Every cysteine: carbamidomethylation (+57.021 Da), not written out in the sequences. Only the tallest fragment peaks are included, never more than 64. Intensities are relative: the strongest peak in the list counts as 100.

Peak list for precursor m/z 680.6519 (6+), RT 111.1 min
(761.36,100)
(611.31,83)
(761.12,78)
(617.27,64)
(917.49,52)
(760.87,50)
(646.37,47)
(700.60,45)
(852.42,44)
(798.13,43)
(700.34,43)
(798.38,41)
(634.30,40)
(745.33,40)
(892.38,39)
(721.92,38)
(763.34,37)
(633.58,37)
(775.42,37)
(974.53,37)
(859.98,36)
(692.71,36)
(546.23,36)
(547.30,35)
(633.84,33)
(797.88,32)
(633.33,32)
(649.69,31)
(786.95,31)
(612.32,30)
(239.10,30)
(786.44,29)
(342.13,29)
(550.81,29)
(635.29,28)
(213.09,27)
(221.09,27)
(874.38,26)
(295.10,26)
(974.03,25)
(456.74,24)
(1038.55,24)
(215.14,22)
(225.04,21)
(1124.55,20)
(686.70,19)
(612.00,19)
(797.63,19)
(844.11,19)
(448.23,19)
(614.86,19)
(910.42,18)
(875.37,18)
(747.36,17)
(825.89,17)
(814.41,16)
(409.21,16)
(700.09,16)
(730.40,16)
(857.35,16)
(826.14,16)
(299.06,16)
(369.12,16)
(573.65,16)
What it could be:
1. EYRDAQEFGADVRLMFSNCYKYNPPDHEVVAMAR, probability 90%
Modifications: only the fixed ones
Bond coverage: 10 of 33
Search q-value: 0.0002
Organism: Homo sapiens
Neutral mass: 4077.868 Da
Residues whose order the peaks leave open: E1-Q6, F8-L14, M15-N23, P25-D26, A31-R34
Peak annotations:
  448.23 y4
  547.30 y5
  646.37 y6
  775.42 y7
  456.74 y8(2+)
  1124.55 y10
  611.31 y11(2+)
  763.34 b6
  892.38 b7
  825.89 b14(2+)
  546.23 b4-H2O
  617.27 b5-H2O
  745.33 b6-H2O
  874.38 b7-H2O

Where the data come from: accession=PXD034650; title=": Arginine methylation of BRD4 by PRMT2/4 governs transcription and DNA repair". The sample analysed here came from Homo sapiens. Experimental condition: strain: HEK293T; material: Myc-BRD4 immunoprecipitate gel band; genotype: overexpression of Myc-BRD4. Digested with trypsin. Instrument = Orbitrap Fusion Lumos; fragmentation = HCD.